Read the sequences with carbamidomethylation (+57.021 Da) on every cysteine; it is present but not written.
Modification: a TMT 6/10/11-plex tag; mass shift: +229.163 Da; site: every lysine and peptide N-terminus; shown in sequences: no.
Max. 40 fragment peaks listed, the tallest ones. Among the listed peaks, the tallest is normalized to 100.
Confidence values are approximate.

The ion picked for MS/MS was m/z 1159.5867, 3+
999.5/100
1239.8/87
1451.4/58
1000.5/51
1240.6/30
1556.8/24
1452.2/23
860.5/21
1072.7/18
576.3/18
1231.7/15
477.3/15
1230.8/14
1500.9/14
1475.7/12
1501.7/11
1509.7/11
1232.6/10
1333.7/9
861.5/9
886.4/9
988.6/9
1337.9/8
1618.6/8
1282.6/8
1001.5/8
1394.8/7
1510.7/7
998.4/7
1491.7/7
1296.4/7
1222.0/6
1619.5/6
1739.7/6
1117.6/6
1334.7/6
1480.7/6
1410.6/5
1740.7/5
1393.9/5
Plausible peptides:
1) GDELQNIPGEQVTEEQFTDEQGNIVTK, very strong, 99%
Molecular formula: C143[13C]8H240N36[15N]2O55 | Monoisotopic mass: 3475.7360 Da | Intensity explained: 76% | Measured neutral mass: 3475.738 Da | Order not shown by the fragments: G1-N6, P8-E10, T13-E14, E15-Q16, T26-K27
Assigned peaks:
y2 477.3
y3 576.3
y6 860.5
y6 isotope 861.5
b6 886.4
y7 988.6
b7 999.5
b7 isotope 1000.5
b17++ 1072.7
y8 1117.6
y20-H2O++ 1230.8
y9 1232.6
y20++ 1239.8
b10 1282.6
y21++ 1296.4
y10 1333.7
y10 isotope 1334.7
b22++ 1337.9
b23++ 1394.8
b11 1410.6
b24++ 1451.4
y11 1480.7
b25++ 1500.9
b12 1509.7
b12 isotope 1510.7
b14 1739.7
b14 isotope 1740.7

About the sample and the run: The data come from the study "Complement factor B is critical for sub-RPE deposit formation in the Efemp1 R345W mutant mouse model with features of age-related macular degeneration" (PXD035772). Origin (species): Mus musculus. Cleaved with trypsin. Acquired on Orbitrap Fusion Lumos with CID. Expect fragment mass errors of up to 0.5 m/z.